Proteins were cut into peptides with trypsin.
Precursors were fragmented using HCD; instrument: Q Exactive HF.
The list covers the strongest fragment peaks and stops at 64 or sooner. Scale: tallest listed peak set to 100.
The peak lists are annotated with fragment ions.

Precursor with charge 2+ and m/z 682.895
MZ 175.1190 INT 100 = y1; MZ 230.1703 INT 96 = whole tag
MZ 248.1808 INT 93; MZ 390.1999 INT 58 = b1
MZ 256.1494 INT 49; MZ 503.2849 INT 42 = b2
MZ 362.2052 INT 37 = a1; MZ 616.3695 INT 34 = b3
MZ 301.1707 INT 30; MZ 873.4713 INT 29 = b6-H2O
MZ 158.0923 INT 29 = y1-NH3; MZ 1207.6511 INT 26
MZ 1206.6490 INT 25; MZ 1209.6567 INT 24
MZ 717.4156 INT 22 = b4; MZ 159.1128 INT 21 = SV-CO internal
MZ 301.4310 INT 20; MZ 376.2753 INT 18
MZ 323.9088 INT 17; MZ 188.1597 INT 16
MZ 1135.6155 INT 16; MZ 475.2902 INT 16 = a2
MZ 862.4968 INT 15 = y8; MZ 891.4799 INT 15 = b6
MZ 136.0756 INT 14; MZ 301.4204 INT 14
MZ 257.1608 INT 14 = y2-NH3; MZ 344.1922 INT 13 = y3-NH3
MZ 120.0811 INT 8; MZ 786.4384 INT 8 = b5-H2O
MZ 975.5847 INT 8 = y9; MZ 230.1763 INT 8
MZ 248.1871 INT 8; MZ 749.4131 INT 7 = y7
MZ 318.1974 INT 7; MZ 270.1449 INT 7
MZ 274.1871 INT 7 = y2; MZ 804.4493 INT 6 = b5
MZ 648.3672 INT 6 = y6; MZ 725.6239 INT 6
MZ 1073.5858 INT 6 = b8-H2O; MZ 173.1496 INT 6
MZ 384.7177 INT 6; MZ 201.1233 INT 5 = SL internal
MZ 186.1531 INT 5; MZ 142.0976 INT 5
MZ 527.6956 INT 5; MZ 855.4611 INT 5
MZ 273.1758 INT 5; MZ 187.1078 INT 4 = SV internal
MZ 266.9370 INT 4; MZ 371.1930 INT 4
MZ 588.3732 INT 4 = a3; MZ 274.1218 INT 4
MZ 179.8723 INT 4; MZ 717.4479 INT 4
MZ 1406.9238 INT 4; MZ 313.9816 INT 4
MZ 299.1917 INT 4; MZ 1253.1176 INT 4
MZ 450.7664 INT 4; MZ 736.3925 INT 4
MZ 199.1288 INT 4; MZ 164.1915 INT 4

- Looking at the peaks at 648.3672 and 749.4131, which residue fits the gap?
  The gap equals 101.0459 and corresponds to threonine (T), which has a residue mass of 101.0477.

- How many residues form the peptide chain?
  Residues: 10.

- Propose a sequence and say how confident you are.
  1) (tmt)-C(cam)LLTSSLSVR (prob. 0.99)